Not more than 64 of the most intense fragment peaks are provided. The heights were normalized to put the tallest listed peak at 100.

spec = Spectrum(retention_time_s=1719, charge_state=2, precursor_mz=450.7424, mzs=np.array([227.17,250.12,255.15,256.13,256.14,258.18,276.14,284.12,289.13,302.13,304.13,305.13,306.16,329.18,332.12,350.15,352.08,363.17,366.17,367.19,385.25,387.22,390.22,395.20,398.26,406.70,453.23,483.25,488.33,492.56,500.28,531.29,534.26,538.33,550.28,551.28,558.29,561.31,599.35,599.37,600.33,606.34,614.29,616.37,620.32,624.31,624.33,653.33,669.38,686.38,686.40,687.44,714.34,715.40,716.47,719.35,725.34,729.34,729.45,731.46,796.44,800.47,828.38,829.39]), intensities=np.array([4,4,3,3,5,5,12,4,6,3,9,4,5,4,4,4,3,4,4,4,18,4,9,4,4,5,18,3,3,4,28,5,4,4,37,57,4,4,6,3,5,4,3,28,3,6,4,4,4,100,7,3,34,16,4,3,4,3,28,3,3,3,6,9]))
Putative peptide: DVSVDIPR
Conf.: fairly confident
Competing matches: none found
Modifications: none
Chemical formula: C38H65N11O14
Monoisotopic mass: 899.4712 Da
Error: -1.1 ppm
Matched intensity: 27%
Precursor neutral mass: 899.470 Da
Fragment ions:
686.38,y6
500.28,y4
385.25,y3
599.35,y5
284.12,b3-H2O
255.15,y2-NH3
302.13,b3
483.25,y4-NH3

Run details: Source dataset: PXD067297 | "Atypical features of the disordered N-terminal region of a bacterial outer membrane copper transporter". The sample originates from Caulobacter vibrioides NA1000. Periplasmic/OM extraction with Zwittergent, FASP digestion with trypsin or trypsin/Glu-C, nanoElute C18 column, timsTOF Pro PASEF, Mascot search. Conditions of this sample: strain: NA1000; medium: PYE. Digestion was done with trypsin. Data were collected on timsTOF Pro.